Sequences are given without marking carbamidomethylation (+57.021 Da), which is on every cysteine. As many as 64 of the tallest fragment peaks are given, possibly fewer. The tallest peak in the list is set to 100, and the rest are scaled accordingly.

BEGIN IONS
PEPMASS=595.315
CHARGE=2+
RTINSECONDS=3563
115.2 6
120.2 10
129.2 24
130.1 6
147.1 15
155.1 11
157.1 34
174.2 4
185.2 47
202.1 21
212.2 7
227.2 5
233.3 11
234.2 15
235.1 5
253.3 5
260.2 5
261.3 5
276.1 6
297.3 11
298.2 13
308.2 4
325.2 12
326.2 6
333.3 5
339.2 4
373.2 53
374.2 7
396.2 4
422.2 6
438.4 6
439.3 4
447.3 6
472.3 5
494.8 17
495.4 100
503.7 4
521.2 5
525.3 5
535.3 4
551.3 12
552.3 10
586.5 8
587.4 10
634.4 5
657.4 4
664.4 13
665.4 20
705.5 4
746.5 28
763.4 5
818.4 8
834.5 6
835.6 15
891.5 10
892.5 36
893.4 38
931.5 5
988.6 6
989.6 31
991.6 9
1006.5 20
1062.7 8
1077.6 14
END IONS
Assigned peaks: b2-NH3 (185.2) | y1-H2O (129.2) | b2 (202.1) | y10++ (494.8) | y1 (147.1) | y2 (234.2) | y6 (664.4) | y5 (551.3) | y9 (891.5) | parent-H2O++ (586.5) | y4-NH3 (447.3) | y10 (988.6) | y8 (834.5) | y3 (333.3) | a2 (174.2) | b5-NH3 (396.2) | b4-NH3 (339.2)
Candidate peptides: {"SNPGGIISMVSK": "99%"}
Modifications: none
Intensity explained: 26%
Observed mass: 1188.615 Da
Order not shown by the fragments: S1-N2, G5-I6, S8-M9

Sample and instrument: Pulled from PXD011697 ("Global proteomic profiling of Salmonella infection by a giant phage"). The biological material was derived from Salmonella phage SPN3US. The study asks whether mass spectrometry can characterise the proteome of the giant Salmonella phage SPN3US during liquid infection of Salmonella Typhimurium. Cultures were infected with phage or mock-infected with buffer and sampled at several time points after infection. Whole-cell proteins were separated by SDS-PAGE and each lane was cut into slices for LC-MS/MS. Sample conditions: material: cells; medium: M9CA medium with glucose. Enzyme: trypsin. MS instrument: Orbitrap Fusion Lumos. Expect fragment mass errors of up to 0.5 m/z.